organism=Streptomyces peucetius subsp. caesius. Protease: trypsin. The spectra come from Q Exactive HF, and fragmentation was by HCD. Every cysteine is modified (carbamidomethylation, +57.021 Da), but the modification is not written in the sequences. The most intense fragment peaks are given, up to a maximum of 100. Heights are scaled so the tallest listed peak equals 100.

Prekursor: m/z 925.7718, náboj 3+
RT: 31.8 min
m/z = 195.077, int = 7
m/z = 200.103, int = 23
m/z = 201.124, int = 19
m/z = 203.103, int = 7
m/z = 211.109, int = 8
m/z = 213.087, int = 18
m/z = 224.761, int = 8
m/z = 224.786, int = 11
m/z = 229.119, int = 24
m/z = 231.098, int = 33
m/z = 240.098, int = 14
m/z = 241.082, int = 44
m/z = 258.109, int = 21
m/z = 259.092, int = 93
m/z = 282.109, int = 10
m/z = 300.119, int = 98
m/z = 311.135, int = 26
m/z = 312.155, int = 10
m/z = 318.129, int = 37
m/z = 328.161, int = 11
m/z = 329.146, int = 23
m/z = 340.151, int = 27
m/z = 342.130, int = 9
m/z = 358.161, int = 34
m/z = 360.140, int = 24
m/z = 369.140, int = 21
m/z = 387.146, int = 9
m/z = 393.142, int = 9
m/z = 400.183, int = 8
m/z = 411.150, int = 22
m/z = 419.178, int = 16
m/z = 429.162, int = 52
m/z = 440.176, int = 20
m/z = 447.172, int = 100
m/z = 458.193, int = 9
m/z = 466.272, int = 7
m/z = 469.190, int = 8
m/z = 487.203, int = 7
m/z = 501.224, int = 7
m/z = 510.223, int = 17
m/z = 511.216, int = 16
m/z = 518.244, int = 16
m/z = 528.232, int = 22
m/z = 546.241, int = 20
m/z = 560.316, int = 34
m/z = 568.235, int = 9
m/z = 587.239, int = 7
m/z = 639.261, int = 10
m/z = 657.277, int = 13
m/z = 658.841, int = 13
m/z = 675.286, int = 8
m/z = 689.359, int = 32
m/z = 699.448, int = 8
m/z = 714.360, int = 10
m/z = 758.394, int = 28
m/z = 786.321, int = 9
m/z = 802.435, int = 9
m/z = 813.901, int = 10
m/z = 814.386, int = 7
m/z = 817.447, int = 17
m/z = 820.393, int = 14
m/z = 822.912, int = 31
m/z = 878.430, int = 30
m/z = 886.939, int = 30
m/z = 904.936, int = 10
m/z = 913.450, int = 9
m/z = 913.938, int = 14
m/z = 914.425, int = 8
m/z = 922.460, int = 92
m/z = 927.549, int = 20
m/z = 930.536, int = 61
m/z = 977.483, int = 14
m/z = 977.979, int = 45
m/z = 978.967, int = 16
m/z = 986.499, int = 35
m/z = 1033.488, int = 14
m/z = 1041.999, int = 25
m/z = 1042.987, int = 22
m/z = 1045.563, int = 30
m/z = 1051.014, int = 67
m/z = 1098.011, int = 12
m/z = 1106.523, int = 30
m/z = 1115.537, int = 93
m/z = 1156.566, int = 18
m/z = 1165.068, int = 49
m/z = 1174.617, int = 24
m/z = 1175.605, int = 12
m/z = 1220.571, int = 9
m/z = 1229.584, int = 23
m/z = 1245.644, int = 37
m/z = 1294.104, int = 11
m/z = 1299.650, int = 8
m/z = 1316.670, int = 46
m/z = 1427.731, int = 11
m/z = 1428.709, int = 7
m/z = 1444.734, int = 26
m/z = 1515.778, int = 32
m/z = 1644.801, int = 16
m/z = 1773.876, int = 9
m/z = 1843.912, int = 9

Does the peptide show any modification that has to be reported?
No, none.

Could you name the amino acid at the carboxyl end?
Lysine [K].

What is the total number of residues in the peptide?
Number of residues: 24.

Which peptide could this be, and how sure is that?
STEEVEEQAQEAQAAEDLKERQEK (confidence 0.99)

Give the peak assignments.
200.103 is internal QA, 201.124 is internal EV-CO, 203.103 is internal TE-CO, 211.109 is internal EV-H2O, 213.087 is internal TE-H2O, 229.119 is internal EV, 231.098 is internal TE, 240.098 is internal EQ-H2O, 241.082 is internal EE-H2O, 258.109 is internal EQ, 259.092 is internal EE, 300.119 is b3-H2O, 311.135 is internal EQA-H2O, 318.129 is b3, 328.161 is internal QAQ, 329.146 is internal EQA, 340.151 is internal EEV-H2O, 342.130 is internal TEE-H2O, 358.161 is internal EEV, 360.140 is internal TEE, 400.183 is internal AQEA, 419.178 is a4, 429.162 is b4-H2O, 447.172 is b4, 487.203 is internal EEVE, 518.244 is a5, 528.232 is b5-H2O, 546.241 is b5, 560.316 is y4, 657.277 is b6-H2O, 658.841 is y11(2+), 675.286 is b6, 689.359 is y5, 714.360 is y12-NH3(2+), 758.394 is y13(2+), 786.321 is b7-H2O, 813.901 is y14-H2O(2+), 817.447 is y6, 822.912 is y14(2+), 878.430 is y15-NH3(2+), 886.939 is y15(2+), 913.450 is y16-H2O(2+), 913.938 is y16-NH3(2+), 922.460 is y16(2+), 930.536 is y7, 977.483 is y17-H2O(2+), 977.979 is y17-NH3(2+), 986.499 is y17(2+), 1041.999 is y18-H2O(2+), 1045.563 is y8, 1051.014 is y18(2+), 1106.523 is y19-H2O(2+), 1115.537 is y19(2+), 1156.566 is y20-NH3(2+), 1165.068 is y20(2+), 1174.617 is y9, 1220.571 is y21-H2O(2+), 1229.584 is y21(2+), 1245.644 is y10, 1294.104 is y22(2+), 1299.650 is y11-NH3, 1316.670 is y11, 1427.731 is y12-NH3, 1444.734 is y12, 1515.778 is y13, 1644.801 is y14, 1843.912 is y16

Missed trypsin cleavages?
2, located after K19 and R21.

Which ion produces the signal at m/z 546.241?
m/z 546.241 is due to b5, that is, the first 5 residues (STEEV), charge 1+.

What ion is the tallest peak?
m/z 447.172 = b4; the first 4 residues (STEE), charge 1+.

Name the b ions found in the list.
b3, b4, b5 and b6.